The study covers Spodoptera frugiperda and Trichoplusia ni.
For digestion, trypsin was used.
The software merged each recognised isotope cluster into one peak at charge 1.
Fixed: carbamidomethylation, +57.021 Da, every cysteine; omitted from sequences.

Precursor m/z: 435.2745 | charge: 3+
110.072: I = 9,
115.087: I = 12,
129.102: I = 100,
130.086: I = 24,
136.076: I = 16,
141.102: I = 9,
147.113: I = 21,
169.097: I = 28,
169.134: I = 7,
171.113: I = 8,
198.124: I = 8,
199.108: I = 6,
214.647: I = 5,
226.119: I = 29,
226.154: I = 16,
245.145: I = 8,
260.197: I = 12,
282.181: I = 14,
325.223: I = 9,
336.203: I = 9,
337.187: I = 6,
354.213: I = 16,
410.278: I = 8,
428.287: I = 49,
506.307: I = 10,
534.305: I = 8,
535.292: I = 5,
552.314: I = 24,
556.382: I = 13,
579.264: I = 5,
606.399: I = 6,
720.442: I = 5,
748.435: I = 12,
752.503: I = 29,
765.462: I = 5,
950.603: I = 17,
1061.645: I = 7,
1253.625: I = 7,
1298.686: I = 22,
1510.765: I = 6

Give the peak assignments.
147.113 is y1+, 260.197 is y2+, 428.287 is y4+, 214.647 is y4++, 556.382 is y5+, 752.503 is y7+, 950.603 is y9+, 226.154 is b2+, 354.213 is b3+, 552.314 is b5+, 748.435 is b7+, 129.102 is y1-H2O+, 130.086 is y1-NH3+, 410.278 is y4-H2O+, 1061.645 is y10-NH3+, 336.203 is b3-H2O+, 337.187 is b3-NH3+, 169.097 is b3-NH3++, 534.305 is b5-H2O+, 535.292 is b5-NH3+, 720.442 is a7+, 171.113 is int. PT-CO, 198.124 is int. PQ-CO, 199.108 is int. PT, 226.119 is int. PQ, 282.181 is int. PAI, 325.223 is int. PVK, 606.399 is int. PVKPAI

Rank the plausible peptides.
KPQPTPVKPAIK
Match probability: 0.99

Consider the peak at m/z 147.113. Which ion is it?
m/z 147.113 is identified as y1+, representing the last residue (K), charge 1+.

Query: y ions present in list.
y1, y2, y4, y5, y7 and y9.